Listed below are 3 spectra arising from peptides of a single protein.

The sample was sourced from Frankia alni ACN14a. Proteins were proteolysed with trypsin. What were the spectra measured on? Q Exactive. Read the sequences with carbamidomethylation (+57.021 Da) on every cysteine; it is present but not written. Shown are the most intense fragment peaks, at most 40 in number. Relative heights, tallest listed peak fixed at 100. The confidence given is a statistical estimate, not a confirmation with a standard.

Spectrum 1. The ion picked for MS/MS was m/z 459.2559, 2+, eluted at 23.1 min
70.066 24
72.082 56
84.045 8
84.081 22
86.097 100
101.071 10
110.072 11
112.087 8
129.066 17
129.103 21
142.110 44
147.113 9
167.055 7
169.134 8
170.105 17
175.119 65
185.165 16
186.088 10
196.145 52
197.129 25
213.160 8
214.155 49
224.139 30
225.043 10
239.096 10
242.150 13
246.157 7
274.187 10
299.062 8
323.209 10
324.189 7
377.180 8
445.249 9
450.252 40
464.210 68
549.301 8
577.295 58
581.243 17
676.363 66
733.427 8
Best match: QIVISSDR
Confidence: 0.99
Peaks accounted for:
- L/I immonium, 86.10
- y4, 464.21
- y6, 676.36
- y1, 175.12
- y5, 577.30
- V immonium, 72.08
- a2, 214.16
- parent-H2O++, 450.25
- b2-H2O, 224.14
- internal IV-CO, 185.17
- b2, 242.15
- b3-H2O, 323.21
- a1, 101.07
- Q-NH3 immonium, 84.05
- internal IV, 213.16
- R-NH3 immonium, 112.09
- y3, 377.18
- b3-NH3, 324.19

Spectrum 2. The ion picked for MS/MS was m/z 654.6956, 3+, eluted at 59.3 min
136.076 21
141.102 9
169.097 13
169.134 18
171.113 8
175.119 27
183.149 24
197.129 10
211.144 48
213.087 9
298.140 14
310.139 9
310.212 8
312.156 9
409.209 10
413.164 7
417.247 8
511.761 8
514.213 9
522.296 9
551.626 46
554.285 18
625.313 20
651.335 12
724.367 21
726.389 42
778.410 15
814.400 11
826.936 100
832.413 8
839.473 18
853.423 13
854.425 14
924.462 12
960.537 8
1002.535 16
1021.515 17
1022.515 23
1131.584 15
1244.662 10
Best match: LPVPPDVLEYIATHIER
Confidence: 0.99
Peaks accounted for:
- y14++, 826.94
- b2, 211.14
- y14+++, 551.63
- y6, 726.39
- y1, 175.12
- a2, 183.15
- Y immonium, 136.08
- internal PV-CO, 169.13
- y7, 839.47
- internal PDVLE, 554.29
- y8, 1002.54
- y13++, 778.41
- y9, 1131.58
- internal PPDVLE, 651.34
- internal VPPD, 409.21
- internal PV, 197.13
- y10, 1244.66
- internal PD, 213.09
- internal PPDVL, 522.30
- internal PPD, 310.14
- internal PDV, 312.16
- b9, 960.54
- b3, 310.21
- y3, 417.25

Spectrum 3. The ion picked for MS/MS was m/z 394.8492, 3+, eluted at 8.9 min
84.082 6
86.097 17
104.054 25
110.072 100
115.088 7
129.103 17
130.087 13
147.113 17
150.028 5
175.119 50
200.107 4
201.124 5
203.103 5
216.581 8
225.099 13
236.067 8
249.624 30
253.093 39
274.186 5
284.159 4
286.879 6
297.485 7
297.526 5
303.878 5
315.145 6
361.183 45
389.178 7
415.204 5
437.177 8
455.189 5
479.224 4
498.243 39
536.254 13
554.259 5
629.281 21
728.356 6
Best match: DHTTVMHADR
Confidence: 0.99
Peaks accounted for:
- H immonium, 110.07
- y1, 175.12
- y3, 361.18
- b2, 253.09
- y4, 498.24
- y4++, 249.62
- M immonium, 104.05
- y5, 629.28
- a2, 225.10
- b4-H2O, 437.18
- parent-NH3+++, 389.18
- y5++, 315.15
- y6, 728.36
- y7++, 415.20
- internal TV, 201.12
- b4, 455.19
- b5, 554.26
- internal TT, 203.10

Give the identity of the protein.
Chromosomal replication initiator protein DnaA (dnaA, Q0RUQ4).

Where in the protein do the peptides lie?
QIVISSDR (324-331), LPVPPDVLEYIATHIER (376-392), DHTTVMHADR (495-504).

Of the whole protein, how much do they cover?
A total of 35 of 534 residues (7%).